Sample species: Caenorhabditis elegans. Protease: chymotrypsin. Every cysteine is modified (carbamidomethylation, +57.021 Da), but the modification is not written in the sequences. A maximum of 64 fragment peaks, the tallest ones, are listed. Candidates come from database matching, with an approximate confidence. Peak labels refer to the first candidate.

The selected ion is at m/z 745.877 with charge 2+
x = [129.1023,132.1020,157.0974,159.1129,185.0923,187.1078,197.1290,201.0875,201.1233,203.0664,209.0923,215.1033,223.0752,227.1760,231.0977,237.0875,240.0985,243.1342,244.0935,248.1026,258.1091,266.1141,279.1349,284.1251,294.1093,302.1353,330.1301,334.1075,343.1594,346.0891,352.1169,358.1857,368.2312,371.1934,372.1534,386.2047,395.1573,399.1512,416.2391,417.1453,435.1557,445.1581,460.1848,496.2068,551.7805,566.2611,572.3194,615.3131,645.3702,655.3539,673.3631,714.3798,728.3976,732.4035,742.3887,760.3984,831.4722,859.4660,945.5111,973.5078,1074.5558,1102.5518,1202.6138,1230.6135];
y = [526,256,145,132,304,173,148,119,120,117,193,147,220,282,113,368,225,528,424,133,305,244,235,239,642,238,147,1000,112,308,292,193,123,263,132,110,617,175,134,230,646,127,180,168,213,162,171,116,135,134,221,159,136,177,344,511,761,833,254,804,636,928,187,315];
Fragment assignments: y1 +L = 132.1020, b4 = 358.1857, b6 +LT = 572.3194, b7 +T = 673.3631, b8 +S = 760.3984, b9 +V = 859.4660, b10 +N = 973.5078, b11 +E = 1102.5518, b11^2 = 551.7805, b12 +Q = 1230.6135, y2-H2O = 243.1342, y3-H2O = 371.1934, b7-H2O = 655.3539, b8-H2O = 742.3887, a7 = 645.3702, a8 = 732.4035, a9 = 831.4722, a10 = 945.5111, a11 = 1074.5558, a12 = 1202.6138, int NEQ = 372.1534
Top hit: SGGRLTTSVNEQEL (near certain, 99%)
PTMs: none
Formula: C60H103N19O25
Calculated monoisotopic mass: 1489.7372 Da
Share of listed intensity explained: 43%
Backbone bonds with an ion: 9 of 13
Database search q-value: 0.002
Termini: one end was not made by the enzyme